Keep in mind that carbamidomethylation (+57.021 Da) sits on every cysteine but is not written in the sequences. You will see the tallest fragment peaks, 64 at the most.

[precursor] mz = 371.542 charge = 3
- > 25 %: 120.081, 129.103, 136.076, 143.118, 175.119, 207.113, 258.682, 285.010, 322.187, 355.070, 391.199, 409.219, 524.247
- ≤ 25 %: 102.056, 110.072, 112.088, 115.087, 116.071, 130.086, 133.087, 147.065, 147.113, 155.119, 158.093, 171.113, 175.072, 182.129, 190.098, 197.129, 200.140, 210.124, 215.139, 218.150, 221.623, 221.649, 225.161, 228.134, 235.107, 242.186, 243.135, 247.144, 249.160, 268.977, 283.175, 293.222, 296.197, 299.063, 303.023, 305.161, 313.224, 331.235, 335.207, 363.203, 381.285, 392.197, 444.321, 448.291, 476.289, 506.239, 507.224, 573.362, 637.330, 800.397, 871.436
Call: IKAYIDSFR
Reliability: confident, 98%
Not ruled out: none found
Theoretical neutral mass: 1111.6026 Da; Intensity explained: 42%; Backbone bonds with an ion: 7 of 8; Protein match: Aspartate--tRNA ligase, cytoplasmic (DARS1, P14868); Residues: 452-460
Marked peaks: 112.088 = Imm-R-NH3, 120.081 = Imm-F, 136.076 = Imm-Y, 158.093 = y1-NH3+, 175.119 = y1+, 225.161 = b2-NH3+, 242.186 = b2+, 296.197 = b3-NH3+, 305.161 = y2-NH3+, 313.224 = b3+, 322.187 = y2+, 363.203 = internal-KAY, 392.197 = y3-NH3+, 409.219 = y3+, 448.291 = a4+, 476.289 = b4+, 506.239 = y4-H2O+, 507.224 = y4-NH3+, 524.247 = y4+, 637.330 = y5+, 800.397 = y6+, 871.436 = y7+

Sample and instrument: Source species: Homo sapiens. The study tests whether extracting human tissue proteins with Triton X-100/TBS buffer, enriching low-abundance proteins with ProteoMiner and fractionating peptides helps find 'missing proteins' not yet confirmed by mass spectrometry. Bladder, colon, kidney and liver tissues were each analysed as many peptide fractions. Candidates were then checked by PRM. Conditions of this sample: material: colon tissue; method: LC-MS/MS, Q Exactive HF. Proteins were subjected to digestion with trypsin. Peptide fragmentation: HCD.